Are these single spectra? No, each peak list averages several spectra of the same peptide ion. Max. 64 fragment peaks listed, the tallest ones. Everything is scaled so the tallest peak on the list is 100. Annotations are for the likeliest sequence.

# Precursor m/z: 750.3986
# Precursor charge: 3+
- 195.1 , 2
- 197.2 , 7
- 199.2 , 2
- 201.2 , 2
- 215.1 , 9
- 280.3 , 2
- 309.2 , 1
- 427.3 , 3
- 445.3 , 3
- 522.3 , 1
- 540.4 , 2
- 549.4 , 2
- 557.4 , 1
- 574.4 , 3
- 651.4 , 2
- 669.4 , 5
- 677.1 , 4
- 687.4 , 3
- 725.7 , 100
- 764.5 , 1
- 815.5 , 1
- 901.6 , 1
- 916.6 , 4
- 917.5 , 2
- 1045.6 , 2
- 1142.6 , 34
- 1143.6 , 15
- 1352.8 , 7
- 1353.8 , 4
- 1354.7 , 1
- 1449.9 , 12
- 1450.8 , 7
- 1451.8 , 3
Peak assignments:
y4: 549.4
y6: 815.5
y7: 916.6
y8: 1045.6
y9: 1142.6
y11: 1352.8
y11 2+: 677.1
y12: 1449.9
y12 2+: 725.7
b2: 215.1
b6: 687.4
b2-H2O: 197.2
y7 isotope: 917.5
y9 isotope: 1143.6
y11 isotope: 1353.8
y12 isotope: 1450.8
Peptide candidates:
1. ITITEEIPPIPETEHNFLR: near certain, 99%
Matched intensity: 86%
Bonds covered: 9 of 18
Order not fixed by the main ion series: I1-T2, I3-E6, P9-I10, E14-H15, N16-R19

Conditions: In terms of species, the sample is from Zea mays. These are HCD spectra. Fragment tolerance: 0.5 m/z.